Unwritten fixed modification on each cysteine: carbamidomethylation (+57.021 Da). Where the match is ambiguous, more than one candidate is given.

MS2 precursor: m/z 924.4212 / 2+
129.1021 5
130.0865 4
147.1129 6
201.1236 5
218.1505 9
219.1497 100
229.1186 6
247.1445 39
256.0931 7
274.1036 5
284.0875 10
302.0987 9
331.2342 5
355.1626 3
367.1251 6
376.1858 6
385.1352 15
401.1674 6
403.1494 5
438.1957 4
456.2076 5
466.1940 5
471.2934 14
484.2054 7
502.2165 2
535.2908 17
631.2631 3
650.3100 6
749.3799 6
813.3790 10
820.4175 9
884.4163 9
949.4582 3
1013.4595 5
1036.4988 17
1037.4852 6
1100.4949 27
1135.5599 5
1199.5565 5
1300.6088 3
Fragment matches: y1-H2O+ 129.1021, y1-NH3+ 130.0865, y1+ 147.1129, y2-NH3+ 201.1236, y2+ 218.1505, a2+ 219.1497, int VE 229.1186, b2+ 247.1445, int GDT-H2O 256.0931, int GDT 274.1036, int EGD-H2O 284.0875, int EGD 302.0987, y3+ 331.2342, b3+ 376.1858, int VEGD 401.1674, y5-CH4SO+ 471.2934, y5+ 535.2908, y6+ 650.3100, y7-CH4SO+ 749.3799, y7+ 813.3790, y8-CH4SO+ 820.4175, y8+ 884.4163, y9-CH4SO+ 949.4582, y9+ 1013.4595, y10-CH4SO+ 1036.4988, y10+ 1100.4949, y11-CH4SO+ 1135.5599, y11+ 1199.5565, y12+ 1300.6088
Candidates, best first:
- FVEGDTVSEAYDGM[Oxidation]IAK: 0.99
Modifications: oxidation on M14 | Precursor mass error: -0.9 ppm | Explained intensity: 85% | Observed mass: 1846.828 Da | Cleavage: one end was not made by the enzyme | Stretches of unproven order: F1-V2, G4-D5, G13-M14

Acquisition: The analysed material came from Sordaria macrospora. Proximity labeling (BioID) with a smaller miniTurboID biotin ligase was tested in the filamentous fungus Sordaria macrospora, using the STRIPAK interactor SCI1 as bait. Strains expressing SCI1-TurboID, SCI1-miniTurboID (complementing a sci1 deletion) or free TurboID (control) were grown in three biological replicates, and biotinylated proteins were enriched and identified by label-free LC-MS. Recorded for this sample: material: mycelium, biotin affinity-enriched proteins; medium: Biomalt maize medium. The enzyme used for digestion was trypsin. The instrument in this experiment was Q Exactive HF. The peak lists were processed by MaxQuant, which moves fragments of known charge to their 1+ m/z.